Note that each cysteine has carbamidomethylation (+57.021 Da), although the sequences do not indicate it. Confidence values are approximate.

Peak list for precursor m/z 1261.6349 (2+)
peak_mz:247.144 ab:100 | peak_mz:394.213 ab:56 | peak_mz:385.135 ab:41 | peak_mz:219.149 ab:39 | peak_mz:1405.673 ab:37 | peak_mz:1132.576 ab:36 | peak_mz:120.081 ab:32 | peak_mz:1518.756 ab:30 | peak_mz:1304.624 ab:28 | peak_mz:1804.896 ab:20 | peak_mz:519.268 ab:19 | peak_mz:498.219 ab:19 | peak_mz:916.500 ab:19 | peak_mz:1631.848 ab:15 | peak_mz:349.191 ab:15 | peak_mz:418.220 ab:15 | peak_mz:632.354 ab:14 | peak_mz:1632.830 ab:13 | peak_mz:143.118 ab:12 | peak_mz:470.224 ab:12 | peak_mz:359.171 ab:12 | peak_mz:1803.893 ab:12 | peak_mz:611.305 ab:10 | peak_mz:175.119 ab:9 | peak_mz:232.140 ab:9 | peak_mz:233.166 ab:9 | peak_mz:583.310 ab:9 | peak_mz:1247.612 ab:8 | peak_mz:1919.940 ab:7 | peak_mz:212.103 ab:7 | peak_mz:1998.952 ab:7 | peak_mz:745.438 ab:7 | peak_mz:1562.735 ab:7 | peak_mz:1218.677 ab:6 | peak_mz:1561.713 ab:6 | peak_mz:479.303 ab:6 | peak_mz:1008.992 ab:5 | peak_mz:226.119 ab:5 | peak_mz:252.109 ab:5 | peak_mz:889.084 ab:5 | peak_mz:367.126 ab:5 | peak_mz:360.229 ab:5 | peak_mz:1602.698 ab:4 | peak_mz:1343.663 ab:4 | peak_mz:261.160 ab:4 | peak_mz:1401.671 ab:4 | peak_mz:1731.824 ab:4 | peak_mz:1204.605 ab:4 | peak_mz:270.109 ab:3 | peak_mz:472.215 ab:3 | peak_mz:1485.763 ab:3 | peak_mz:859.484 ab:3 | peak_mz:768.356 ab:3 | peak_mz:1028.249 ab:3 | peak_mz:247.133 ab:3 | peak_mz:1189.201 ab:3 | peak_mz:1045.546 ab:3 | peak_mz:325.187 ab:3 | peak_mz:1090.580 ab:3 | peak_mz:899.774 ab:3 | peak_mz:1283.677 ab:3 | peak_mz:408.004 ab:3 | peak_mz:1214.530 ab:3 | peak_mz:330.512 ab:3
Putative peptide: FVFLPDGDILTGDSEGNILTWGR - 99%
Modifications: none
Formula: C115H172N28O36
Calculated monoisotopic mass: 2521.2489 Da
From protein: Echinoderm microtubule-associated protein-like 3 (EML3, Q32P44)
Position in protein: 465-487
Order taken from the database: F1-V2, L4-D6, G7-D8
Peaks accounted for: 175.119: y1 | 232.140: y2 | 418.220: y3 | 519.268: y4 | 632.354: y5 | 745.438: y6 | 859.484: y7 | 916.500: y8 | 1045.546: y9 | 1132.576: y10 | 1247.612: y11 | 1304.624: y12 | 1405.673: y13 | 1518.756: y14 | 1631.848: y15 | 1803.893: y17 | 247.144: b2 | 394.213: b3 | 1998.952: y19-NH3 | 219.149: a2 | 233.166: int FL-CO | 261.160: int FL | 270.109: int PDG | 360.229: int VFL | 385.135: int PDGD | 498.219: int PDGDI | 611.305: int PDGDIL | 120.081: immonium F | 1804.896: y17 iso1

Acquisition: The sample originates from Homo sapiens. Sample conditions: clinical group: histologically normal; time: adult; material: CD4+ T cells; extract: basic reversed-phase peptide fractionation; method: basic reversed-phase fractionation, LTQ Orbitrap Elite; fraction: 02. Ions fragmented via HCD.